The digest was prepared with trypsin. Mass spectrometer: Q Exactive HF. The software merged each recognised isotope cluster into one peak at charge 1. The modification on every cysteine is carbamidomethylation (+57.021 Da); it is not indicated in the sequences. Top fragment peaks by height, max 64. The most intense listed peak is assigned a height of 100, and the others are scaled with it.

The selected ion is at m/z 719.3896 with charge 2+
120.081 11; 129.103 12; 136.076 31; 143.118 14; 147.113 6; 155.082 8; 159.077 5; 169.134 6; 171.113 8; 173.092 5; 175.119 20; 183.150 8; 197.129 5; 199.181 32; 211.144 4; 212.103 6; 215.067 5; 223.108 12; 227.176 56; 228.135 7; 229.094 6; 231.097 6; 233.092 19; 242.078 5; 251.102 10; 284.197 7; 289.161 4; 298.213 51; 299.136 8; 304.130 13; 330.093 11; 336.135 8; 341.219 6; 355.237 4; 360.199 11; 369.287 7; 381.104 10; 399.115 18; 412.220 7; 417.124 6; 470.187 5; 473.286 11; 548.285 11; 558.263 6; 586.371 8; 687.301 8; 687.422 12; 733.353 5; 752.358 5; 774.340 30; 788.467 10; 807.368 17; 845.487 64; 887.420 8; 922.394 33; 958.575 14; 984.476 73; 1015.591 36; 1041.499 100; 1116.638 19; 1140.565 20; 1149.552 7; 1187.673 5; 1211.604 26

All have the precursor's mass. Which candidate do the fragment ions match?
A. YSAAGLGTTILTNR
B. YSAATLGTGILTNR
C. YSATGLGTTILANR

YSATGLGTTILANR, option C. Matches (b and y ions) = 5 for A, 5 for B and 13 for C.

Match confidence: 0.99
Interpreted peaks: 136.076 = imm(Y) | 175.119 = y1 | 223.108 = a2 | 228.135 = internal GLG | 233.092 = b2-H2O | 251.102 = b2 | 289.161 = y2 | 298.213 = internal ILA | 304.130 = b3-H2O | 360.199 = y3 | 473.286 = y4 | 586.371 = y5 | 687.422 = y6 | 733.353 = b8-H2O | 788.467 = y7 | 845.487 = y8 | 958.575 = y9 | 1015.591 = y10 | 1116.638 = y11 | 1187.673 = y12